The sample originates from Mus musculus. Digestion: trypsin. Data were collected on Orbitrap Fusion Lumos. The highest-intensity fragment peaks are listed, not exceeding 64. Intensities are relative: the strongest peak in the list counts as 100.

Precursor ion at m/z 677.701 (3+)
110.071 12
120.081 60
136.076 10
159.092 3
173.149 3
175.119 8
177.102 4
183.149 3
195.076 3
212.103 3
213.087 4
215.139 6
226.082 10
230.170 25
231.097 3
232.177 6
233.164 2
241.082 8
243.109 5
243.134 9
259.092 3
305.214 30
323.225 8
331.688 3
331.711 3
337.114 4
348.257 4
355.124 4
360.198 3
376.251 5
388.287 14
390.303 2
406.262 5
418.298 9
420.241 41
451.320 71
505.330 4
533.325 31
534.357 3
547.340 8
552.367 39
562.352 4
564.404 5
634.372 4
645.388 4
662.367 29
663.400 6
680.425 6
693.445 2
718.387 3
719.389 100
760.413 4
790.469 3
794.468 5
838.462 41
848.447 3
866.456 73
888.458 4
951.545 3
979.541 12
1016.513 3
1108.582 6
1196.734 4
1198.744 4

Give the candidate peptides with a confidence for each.
[TMTpro]-DIEGFLEENQTK[TMTpro] - 99%

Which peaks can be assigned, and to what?
imm. F 120.081, int. IE-CO 215.139, int. EE-CO 231.097, int. EE-H2O 241.082, int. NQ 243.109, int. IE 243.134, int. EE 259.092, whole tag 305.214, y(3)-H2O^2 331.711, b(1) 420.241, y(1) 451.320, a(2) 505.330, b(2) 533.325, y(2)-H2O 534.357, y(2) 552.367, a(3) 634.372, b(3) 662.367, y(3)-NH3 663.400, y(3) 680.425, b(4) 719.389, y(4) 794.468, a(5) 838.462, b(5)-H2O 848.447, b(5) 866.456, a(6) 951.545, b(6) 979.541, b(7) 1108.582

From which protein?
Microtubule-actin cross-linking factor 1, isoforms 1/2/3/4 (Macf1, Q9QXZ0), residues 3640 to 3651.

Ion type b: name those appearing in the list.
b1, b2, b3, b4, b5, b6 and b7.

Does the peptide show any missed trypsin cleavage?
No, none.

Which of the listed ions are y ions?
y1, y2, y3 and y4.